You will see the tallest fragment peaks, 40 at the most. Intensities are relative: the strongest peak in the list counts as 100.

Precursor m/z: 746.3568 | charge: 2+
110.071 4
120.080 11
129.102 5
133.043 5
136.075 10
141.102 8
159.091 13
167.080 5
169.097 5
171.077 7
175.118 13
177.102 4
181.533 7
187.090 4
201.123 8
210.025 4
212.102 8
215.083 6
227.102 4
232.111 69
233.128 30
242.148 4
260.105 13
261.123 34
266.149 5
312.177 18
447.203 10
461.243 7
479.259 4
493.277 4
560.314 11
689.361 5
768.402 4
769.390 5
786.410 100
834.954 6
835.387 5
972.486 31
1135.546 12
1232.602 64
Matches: {"C(+57.02)VPYWPEVGTQR": "secure, 99%"}
Mods: carbamidomethylation on C1 | Formula: C67H98N18O19S | Monoisotopic mass: 1490.6976 Da | Error: +0.9 ppm | Bond coverage: 8 of 11 | Protein match: Tyrosine-protein phosphatase non-receptor type 6 (Ptpn6, P29351) | Species: Mus musculus | Measured neutral mass: 1490.699 Da
Peaks accounted for:
* 133.04 = a1+
* 136.08 = Y immonium
* 159.09 = W immonium
* 175.12 = y1+
* 227.10 = internal-PE
* 232.11 = a2+
* 233.13 = internal-PY-CO
* 260.11 = b2+
* 261.12 = internal-PY
* 447.20 = internal-PYW
* 461.24 = y4+
* 560.31 = y5+
* 689.36 = y6+
* 768.40 = y7-H2O+
* 786.41 = y7+
* 972.49 = y8+
* 1135.55 = y9+
* 1232.60 = y10+

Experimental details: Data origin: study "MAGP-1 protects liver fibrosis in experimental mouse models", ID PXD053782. Species: Mus musculus. Recorded for this sample: material: liver extracellular matrix scaffold; genotype: wild type (Mfap2+/+ littermate); treatment: carbon tetrachloride (CCl4) injection; time: 8 weeks of CCl4; extract: decellularized insoluble matrix, in-solution digest. Cleavage enzyme: trypsin. Instrument used: LTQ Orbitrap Elite. Fragmentation used: HCD.